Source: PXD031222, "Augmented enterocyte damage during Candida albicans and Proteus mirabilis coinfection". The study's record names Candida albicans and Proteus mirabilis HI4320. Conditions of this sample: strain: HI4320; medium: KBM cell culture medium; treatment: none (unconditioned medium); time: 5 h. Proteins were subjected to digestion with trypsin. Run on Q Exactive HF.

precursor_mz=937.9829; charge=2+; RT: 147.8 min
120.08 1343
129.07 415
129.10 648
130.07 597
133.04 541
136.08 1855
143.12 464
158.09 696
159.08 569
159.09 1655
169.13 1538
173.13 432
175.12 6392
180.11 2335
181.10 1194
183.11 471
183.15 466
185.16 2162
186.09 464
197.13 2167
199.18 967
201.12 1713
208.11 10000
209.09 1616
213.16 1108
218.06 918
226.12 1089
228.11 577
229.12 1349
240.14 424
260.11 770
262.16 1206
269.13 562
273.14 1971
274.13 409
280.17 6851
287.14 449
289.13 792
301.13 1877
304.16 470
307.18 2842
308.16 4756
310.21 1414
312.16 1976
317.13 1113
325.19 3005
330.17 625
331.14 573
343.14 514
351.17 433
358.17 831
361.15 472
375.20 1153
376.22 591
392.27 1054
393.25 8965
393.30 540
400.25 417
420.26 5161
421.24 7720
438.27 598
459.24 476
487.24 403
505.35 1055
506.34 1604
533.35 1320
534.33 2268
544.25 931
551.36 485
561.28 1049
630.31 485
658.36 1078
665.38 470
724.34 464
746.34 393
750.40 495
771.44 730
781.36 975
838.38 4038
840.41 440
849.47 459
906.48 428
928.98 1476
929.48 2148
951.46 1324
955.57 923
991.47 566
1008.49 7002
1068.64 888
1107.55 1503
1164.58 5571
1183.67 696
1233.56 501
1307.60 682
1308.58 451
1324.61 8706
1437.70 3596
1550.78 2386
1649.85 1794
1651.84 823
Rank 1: QPVLIC[Carbamidomethyl]GVGLGGYWAER
Estimated confidence: very strong, 99%
Close rivals: none close
Modifications: carbamidomethylation on C6; Formula: C85H131N23O23S; Mass error: +0.2 ppm; Bonds covered: 15 of 16; Protein match: UPF0227 protein PMI0874 (PMI0874, B4EVE8); Residues whose order the peaks leave open: Q1-P2
Peak identities: 133.04 [imm(C(cam))], 136.08 [imm(Y)], 158.09 [y1-NH3+], 159.09 [imm(W)], 169.13 [internal PV-CO], 175.12 [y1+], 185.16 [internal VL-CO], 197.13 [internal PV], 208.11 [b2-H2O+], 209.09 [b2-NH3+], 213.16 [internal VL], 218.06 [internal C[Carbamidomethyl]G], 226.12 [b2+], 287.14 [y2-NH3+], 304.16 [y2+], 307.18 [b3-H2O+], 308.16 [b3-NH3+], 310.21 [internal PVL], 317.13 [internal C[Carbamidomethyl]GV], 325.19 [b3+], 331.14 [internal IC[Carbamidomethyl]G], 358.17 [y3-NH3+], 375.20 [y3+], 420.26 [b4-H2O+], 421.24 [b4-NH3+], 438.27 [b4+], 533.35 [b5-H2O+], 534.33 [b5-NH3+], 544.25 [y4-NH3+], 551.36 [b5+], 561.28 [y4+], 724.34 [y5+], 750.40 [b7-H2O+], 781.36 [y6+], 838.38 [y7+], 849.47 [b8-H2O+], 906.48 [b9-H2O+], 928.98 [prec-H2O++], 929.48 [prec-NH3++], 951.46 [y8+], 991.47 [y9-NH3+], 1008.49 [y9+], 1107.55 [y10+], 1164.58 [y11+], 1307.60 [y12-NH3+], 1324.61 [y12+], 1437.70 [y13+], 1550.78 [y14+], 1649.85 [y15+]
Apparently also in the isolation window: MQTFNADIAIIGAGGAGLR, charge 2, m/z 938.49; its peaks: 260.11 [b2+], 361.15 [b3+], 658.36 [y8+], 955.57 [y11+], 1183.67 [y13+]